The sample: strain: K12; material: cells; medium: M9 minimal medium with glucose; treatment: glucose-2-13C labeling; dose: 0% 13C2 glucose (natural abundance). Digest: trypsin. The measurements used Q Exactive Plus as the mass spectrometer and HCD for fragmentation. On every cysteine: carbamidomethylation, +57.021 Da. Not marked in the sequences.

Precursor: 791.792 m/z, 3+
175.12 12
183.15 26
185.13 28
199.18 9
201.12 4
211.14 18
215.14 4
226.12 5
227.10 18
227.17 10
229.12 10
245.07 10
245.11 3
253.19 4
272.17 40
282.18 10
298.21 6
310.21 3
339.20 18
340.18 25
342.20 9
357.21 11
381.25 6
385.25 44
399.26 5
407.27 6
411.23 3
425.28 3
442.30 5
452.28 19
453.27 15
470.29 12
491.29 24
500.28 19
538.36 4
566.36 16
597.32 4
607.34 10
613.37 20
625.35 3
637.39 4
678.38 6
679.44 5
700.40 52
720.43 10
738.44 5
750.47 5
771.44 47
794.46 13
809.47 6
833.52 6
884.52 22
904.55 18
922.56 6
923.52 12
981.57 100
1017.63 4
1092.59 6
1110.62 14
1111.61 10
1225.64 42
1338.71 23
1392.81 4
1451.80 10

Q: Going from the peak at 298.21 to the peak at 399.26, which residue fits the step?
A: Measured gap 101.05 versus residue mass 101.05: a match to threonine (T).

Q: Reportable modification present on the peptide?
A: No.

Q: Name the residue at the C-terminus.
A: R = arginine.

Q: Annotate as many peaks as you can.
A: 175.12: y1+ +R | 272.17: y2+ +P | 385.25: y3+ +I | 500.28: y4+ +D | 613.37: y5+ +L | 700.40: y6+ +S | 771.44: y7+ +A | 884.52: y8+ +L | 981.57: y9+ +P | 491.29: y9++ | 1110.62: y10+ +E | 1225.64: y11+ +D | 1338.71: y12+ +L | 1451.80: y13+ +L | 185.13: b2+ +AL | 298.21: b3+ +L | 399.26: b4+ +T | 470.29: b5+ +A | 809.47: b8+ +PEL | 922.56: b9+ +L | 1092.59: y10-H2O+ | 381.25: b4-H2O+ | 452.28: b5-H2O+ | 678.38: b7-H2O+ | 904.55: b9-H2O+ | 1017.63: b10-H2O+ | 442.30: a5+ | 183.15: int(PL-CO) | 199.18: int(LL-CO) | 201.12: int(SL) | 211.14: int(PL) | 215.14: int(LT) | 227.10: int(PE) | 227.17: int(LL) | 229.12: int(LD) | 245.07: int(DE) | 282.18: int(PLA) | 340.18: int(PEL) | 342.20: int(LLD) | 453.27: int(PELL) | 566.36: int(PELLL) | 597.32: int(PLASLD)

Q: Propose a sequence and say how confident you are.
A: ALLTAPELLLLDEPLASLDIPR
Match confidence: near certain, 99%
Other candidates: none found

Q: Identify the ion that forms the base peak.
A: That's y9+ at m/z 981.57, in other words the last 9 residues (PLASLDIPR), charge 1+.